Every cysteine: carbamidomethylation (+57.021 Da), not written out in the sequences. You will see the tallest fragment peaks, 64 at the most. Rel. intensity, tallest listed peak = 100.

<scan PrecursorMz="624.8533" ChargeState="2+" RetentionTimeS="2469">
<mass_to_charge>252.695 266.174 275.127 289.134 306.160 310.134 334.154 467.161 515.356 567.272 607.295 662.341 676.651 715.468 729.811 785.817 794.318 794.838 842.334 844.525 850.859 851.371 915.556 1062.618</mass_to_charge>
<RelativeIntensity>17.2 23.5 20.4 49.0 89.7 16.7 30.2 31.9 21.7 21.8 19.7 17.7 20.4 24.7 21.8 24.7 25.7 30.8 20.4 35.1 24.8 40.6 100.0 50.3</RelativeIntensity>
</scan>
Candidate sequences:
#1 WFAESLAALLK, probability 99%
PTMs: none | Elemental formula: C61H93N13O15 | Theoretical neutral mass: 1247.6914 Da | Precursor error: +0.5 ppm | Backbone bonds with an ion: 5 of 10 | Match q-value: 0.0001 | Precursor neutral mass: 1247.692 Da | Order not shown by the fragments: S5-L6, A7-K11
Interpreted peaks: 306.16: a2; 334.15: b2; 515.36: y5; 715.47: y7; 844.53: y8; 915.56: y9; 1062.62: y10

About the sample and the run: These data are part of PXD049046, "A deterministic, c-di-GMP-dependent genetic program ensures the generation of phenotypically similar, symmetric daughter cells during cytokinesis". The origin of the sample is Myxococcus xanthus. Conditions of this sample: material: cells; treatment: biotin 100 µM and cephalexin 35 µg/ml; time: 4 h; medium: 1% CTT liquid medium; extract: streptavidin enrichment of biotinylated proteins, on-bead tryptic digest. Protease used: trypsin. Spectra from Orbitrap Exploris 480, fragmentation method HCD.